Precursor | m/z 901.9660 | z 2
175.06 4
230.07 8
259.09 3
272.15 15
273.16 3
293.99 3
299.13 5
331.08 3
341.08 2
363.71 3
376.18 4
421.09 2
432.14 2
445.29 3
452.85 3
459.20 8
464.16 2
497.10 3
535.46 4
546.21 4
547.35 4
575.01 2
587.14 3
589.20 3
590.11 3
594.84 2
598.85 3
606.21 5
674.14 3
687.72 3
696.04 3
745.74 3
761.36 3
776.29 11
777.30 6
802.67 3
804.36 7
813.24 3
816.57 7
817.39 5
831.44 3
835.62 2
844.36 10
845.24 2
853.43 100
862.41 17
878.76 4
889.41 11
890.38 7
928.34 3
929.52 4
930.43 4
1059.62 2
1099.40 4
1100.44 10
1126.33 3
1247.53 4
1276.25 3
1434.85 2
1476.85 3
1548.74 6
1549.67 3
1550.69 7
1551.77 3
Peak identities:
ion	m/z
y1	175.06
y2	272.15
b1	331.08
b2	459.20
b3	546.21
b5	776.29
b6	889.41
y3-H3PO4	341.08
y3-H2O	421.09
y5-H2O	589.20
y6-H3PO4	606.21
y9-H3PO4	929.52
precursor-H3PO4++	853.43
b5 13C	777.30
b6 13C	890.38
Proposed peptide: (+229.16)-TQSTEIPLPPAS(+79.97)PR (confidence 99%)
Mods: a TMT 6/10/11-plex tag on the N-terminus and phosphorylation on S12; Molecular formula: C73[13C]4H129N19[15N]O27P; Error: -0.2 ppm; Backbone bonds with an ion: 7 of 13; Protein's organism: Homo sapiens; Measured neutral mass: 1801.917 Da

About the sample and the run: Species of origin: Homo sapiens. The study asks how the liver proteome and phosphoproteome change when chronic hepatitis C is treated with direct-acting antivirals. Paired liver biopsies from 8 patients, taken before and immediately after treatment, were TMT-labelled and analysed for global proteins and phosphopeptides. The instrument used was Orbitrap Fusion. Fragments were measured at unit resolution, so match them within 0.5 m/z.